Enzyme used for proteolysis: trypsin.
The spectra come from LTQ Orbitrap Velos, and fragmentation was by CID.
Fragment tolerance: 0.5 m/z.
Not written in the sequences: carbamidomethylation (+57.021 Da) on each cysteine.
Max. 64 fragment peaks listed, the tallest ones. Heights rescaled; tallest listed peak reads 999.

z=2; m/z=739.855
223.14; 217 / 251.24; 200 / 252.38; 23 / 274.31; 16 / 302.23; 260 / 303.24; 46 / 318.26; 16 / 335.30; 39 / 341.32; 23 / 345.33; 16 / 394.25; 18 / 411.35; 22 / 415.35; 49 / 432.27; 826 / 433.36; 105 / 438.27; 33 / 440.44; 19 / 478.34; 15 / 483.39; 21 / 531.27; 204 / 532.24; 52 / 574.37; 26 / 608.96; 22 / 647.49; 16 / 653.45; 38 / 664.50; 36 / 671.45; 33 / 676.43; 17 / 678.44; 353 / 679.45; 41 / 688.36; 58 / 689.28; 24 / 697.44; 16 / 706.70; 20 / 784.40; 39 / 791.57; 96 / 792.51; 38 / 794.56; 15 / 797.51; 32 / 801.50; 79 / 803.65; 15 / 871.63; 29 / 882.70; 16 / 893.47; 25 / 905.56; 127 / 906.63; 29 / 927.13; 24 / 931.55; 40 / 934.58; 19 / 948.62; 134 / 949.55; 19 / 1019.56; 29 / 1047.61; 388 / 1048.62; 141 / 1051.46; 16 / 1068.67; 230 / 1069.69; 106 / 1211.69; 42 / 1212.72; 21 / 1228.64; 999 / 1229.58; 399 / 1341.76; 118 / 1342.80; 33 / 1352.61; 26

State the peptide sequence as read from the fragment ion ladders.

Charge 2+ and m/z 739.855 put the neutral mass of the precursor at 1477.695 Da.

y ladder, starting at 19.018 for water plus a proton, read from the C-terminus:
y2 335.30: +316.28 = tentatively C(+57.02) + R, order unknown
y3 432.27: +96.97 = P
y4 531.27: +99.00 = V
y5 678.44: +147.17 = F
y6 791.57: +113.13 = L/I
y7 905.56: +113.99 = N
y8 1068.67: +163.11 = Y
y9 1228.64: +159.97 = C(+57.02)
y10 1341.76: +113.12 = L/I
MH+ - last y ion: 136.94 = H

b series, reading in from the N-terminus, initial value a proton (1.007):
b2 251.24: +250.23 = tentatively H + L/I, or S + Y, order unknown
b3 411.35: +160.11 = C(+57.02)
b4 574.37: +163.02 = Y
b5 688.36: +113.99 = N
b6 801.50: +113.14 = L/I
b7 948.62: +147.12 = F
b8 1047.61: +98.99 = V
Remainder from the last b ion to MH+ minus water: 413.08 = a stretch that the mass alone does not identify

Reading, N- to C-terminus: HLCYNLFVP[316.28] (unresolved stretches are given as masses). Each L may be isoleucine.

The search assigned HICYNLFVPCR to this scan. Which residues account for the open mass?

C[+57.0215]R accounts for the 316.28 gap (calc. 316.132).
The peptide's calculated mass is 1477.696 Da.

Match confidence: very strong
Peak annotations:
y9: 1228.64
y3: 432.27
y9 M+1: 1229.58
b8: 1047.61
y5: 678.44
y8: 1068.67
a2: 223.14
y4: 531.27
b2: 251.24
b8 M+1: 1048.62
b7: 948.62
y7: 905.56
y10: 1341.76
y8 M+1: 1069.69
y3 M+1: 433.36
y6: 791.57
b6: 801.50
b5: 688.36
y4 M+1: 532.24
y3-NH3: 415.35
y9-NH3: 1211.69
y5 M+1: 679.45
b7-NH3: 931.55
y2: 335.30
b6-NH3: 784.40
y6 M+1: 792.51
y10 M+1: 1342.80
y7 M+1: 906.63
a8: 1019.56
b4: 574.37
b5 M+1: 689.28
b3: 411.35
y9-NH3 M+1: 1212.72
b7 M+1: 949.55
y2-NH3: 318.26